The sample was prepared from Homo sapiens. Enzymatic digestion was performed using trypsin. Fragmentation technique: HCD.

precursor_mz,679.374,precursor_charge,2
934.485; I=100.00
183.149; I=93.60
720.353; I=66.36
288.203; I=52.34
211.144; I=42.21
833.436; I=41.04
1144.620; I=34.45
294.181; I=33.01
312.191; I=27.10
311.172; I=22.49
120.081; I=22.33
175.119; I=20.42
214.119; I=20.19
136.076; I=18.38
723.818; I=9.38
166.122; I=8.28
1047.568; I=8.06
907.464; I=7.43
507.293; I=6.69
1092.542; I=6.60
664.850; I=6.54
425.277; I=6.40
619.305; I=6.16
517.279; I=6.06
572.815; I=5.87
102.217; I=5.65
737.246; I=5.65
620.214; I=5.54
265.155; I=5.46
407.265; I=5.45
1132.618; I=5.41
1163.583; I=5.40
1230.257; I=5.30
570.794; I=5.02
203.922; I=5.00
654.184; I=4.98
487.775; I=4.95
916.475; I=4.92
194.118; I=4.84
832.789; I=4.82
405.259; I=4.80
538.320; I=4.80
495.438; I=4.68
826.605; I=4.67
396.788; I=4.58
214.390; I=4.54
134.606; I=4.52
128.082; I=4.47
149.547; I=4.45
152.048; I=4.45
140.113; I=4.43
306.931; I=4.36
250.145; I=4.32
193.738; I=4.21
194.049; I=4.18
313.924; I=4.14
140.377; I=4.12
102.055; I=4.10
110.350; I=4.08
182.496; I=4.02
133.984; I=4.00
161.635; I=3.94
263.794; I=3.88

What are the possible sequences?
[+43.0058]-GLPITITESDIR - confident, 99%

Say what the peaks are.
imm E 102.055; y1 175.119; int. LP-CO 183.149; int. LP 211.144; b2 214.119; y2 288.203; int. PIT-H2O 294.181; b3 311.172; int. PIT 312.191; int. LPIT 425.277; b5-H2O 507.293; y10++ 572.815; y5 619.305; y6 720.353; y7 833.436; y8-H2O 916.475; y8 934.485; y9 1047.568; y10 1144.620